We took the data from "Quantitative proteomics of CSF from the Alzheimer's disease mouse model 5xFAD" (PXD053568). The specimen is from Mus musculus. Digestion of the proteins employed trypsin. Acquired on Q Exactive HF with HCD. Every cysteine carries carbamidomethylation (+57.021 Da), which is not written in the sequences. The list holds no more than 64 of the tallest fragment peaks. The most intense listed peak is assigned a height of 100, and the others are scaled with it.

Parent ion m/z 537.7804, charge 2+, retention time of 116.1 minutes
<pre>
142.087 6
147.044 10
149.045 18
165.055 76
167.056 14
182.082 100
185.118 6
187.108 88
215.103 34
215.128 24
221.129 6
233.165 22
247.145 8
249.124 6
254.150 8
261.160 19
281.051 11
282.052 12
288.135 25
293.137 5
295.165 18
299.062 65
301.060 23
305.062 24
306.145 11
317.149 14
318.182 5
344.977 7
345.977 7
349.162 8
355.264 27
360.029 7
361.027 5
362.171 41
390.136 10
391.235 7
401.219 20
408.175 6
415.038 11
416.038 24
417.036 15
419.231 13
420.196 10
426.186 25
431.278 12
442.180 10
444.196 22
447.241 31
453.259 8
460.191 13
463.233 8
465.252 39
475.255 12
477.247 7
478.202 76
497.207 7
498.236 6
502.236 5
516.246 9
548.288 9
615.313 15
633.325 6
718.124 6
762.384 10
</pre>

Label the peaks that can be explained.
182.082	y1
187.108	a2
215.103	b2
288.135	internal GTF-H2O
295.165	y2
306.145	internal GTF
318.182	internal FLG
362.171	b3
419.231	internal FLGT
475.255	b4
615.313	b6-H2O
633.325	b6
762.384	b7-H2O

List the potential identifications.
DVFLGTFLY
Estimated probability: 0.99
Next best: none found

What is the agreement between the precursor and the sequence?
Referenced to the computed m/z of 537.7790, the error is +2.7 ppm.

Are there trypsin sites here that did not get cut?
No missed cleavages.

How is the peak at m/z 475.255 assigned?
The ion observed at m/z 475.255 is b4. It represents the first 4 residues (DVFL), charge 1+.

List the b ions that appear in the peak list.
b2, b3, b4 and b6.